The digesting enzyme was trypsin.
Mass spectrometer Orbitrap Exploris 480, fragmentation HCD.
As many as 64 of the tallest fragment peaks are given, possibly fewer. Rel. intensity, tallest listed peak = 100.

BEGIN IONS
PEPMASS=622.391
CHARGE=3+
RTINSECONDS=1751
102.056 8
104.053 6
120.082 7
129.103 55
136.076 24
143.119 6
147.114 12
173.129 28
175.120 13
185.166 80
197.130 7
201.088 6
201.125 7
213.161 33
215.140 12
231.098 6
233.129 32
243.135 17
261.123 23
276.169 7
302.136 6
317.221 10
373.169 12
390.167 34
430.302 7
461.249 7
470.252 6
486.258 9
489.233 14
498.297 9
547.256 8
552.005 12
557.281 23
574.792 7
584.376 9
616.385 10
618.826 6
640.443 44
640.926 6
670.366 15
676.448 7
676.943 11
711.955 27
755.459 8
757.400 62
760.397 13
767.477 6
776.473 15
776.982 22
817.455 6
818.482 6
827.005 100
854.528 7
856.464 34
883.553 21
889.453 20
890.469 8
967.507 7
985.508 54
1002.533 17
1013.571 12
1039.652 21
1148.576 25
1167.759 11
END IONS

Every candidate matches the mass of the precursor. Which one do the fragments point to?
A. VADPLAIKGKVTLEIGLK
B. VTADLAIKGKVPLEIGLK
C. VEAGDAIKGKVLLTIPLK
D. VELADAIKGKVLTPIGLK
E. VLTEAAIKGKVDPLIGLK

E; VLTEAAIKGKVDPLIGLK. Counting the matched b and y ions gives 4 for A, 5 for B, 2 for C, 4 for D and 16 for E.

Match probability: 0.99
Matched peaks: {"102.056": "imm. E", "129.103": "y1-H2O", "147.114": "y1", "185.166": "a2", "213.161": "b2", "302.136": "int(TEA)", "317.221": "y3", "430.302": "y4", "584.376": "y11²⁺", "616.385": "parent-H2O³⁺", "640.443": "y6", "640.926": "y12²⁺", "676.448": "y13²⁺", "711.955": "y14²⁺", "755.459": "y7", "767.477": "y15-H2O²⁺", "776.473": "y15²⁺", "776.982": "y15²⁺ 13C", "818.482": "y16-NH3²⁺", "827.005": "y16²⁺", "854.528": "y8", "883.553": "y17²⁺", "1039.652": "y10", "1167.759": "y11"}